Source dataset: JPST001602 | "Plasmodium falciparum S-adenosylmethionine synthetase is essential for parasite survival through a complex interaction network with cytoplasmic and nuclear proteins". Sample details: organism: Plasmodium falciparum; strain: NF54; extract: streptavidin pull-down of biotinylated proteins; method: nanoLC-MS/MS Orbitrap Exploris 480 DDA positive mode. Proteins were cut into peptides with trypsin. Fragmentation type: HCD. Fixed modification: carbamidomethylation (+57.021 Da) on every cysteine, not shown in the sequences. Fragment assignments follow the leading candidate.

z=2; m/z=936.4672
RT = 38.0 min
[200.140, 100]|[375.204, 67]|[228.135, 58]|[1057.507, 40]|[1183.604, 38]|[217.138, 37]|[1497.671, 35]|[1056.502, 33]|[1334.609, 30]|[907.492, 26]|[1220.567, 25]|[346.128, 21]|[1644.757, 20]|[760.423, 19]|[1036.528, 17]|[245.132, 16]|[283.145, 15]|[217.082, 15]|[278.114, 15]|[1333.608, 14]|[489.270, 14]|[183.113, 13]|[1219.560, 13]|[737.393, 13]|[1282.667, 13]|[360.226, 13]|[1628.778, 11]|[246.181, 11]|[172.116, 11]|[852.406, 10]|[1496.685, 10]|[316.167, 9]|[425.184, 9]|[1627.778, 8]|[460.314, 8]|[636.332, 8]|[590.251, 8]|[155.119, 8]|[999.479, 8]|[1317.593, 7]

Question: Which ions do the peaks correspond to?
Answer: y10 at 1183.604 | a2 at 217.138 | y8 at 907.492 | int SEE at 346.128 | y7 at 760.423 | y9 at 1036.528 | b2 at 245.132 | y11 at 1282.667 | y14 isotope at 1628.778 | y2 at 246.181 | y14 at 1627.778 | y4 at 460.314 | b5 at 590.251

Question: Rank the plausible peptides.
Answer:
* MLSEEVFEFGNETLVK (0.90)

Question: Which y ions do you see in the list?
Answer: y2, y4, y7, y8, y9, y10, y11 and y14.

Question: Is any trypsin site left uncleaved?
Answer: No, none.

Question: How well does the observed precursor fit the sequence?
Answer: theoretical_mz=936.4584; error=+9.4 ppm.